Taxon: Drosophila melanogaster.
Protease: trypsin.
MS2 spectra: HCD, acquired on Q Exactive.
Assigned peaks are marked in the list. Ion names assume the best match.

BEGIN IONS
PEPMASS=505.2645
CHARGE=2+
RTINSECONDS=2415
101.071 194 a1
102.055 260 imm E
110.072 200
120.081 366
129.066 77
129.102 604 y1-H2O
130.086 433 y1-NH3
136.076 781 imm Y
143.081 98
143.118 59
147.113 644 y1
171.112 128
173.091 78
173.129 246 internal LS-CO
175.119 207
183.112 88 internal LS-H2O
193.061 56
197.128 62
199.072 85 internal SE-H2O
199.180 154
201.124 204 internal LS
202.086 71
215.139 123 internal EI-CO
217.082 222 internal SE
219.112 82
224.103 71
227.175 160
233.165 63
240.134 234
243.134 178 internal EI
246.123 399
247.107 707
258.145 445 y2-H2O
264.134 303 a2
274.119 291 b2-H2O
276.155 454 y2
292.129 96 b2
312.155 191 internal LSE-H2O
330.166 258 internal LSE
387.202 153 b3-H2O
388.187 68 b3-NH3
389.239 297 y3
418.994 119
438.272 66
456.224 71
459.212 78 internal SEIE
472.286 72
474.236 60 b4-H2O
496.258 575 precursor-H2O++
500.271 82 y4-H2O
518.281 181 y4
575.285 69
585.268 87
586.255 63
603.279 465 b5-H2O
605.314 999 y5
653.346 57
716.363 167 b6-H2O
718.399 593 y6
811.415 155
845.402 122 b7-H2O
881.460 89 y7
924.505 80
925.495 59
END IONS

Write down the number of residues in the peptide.
Number of residues: 8.

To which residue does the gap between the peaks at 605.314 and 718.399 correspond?
The interval measures 113.085 and matches leucine or isoleucine (L/I), residue mass 113.084.

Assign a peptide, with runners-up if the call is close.
QYLSEIEK
Confidence in the match: 0.99
Could also be: none close

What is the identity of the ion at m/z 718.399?
m/z 718.399 corresponds to y6, i.e. the last 6 residues (LSEIEK), charge 1+.

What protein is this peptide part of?
LD17611p (U3-55K, Q8MSW9), residues 100 to 107.

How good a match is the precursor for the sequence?
m/z calculated: 505.2637. Resulting error: +1.7 ppm.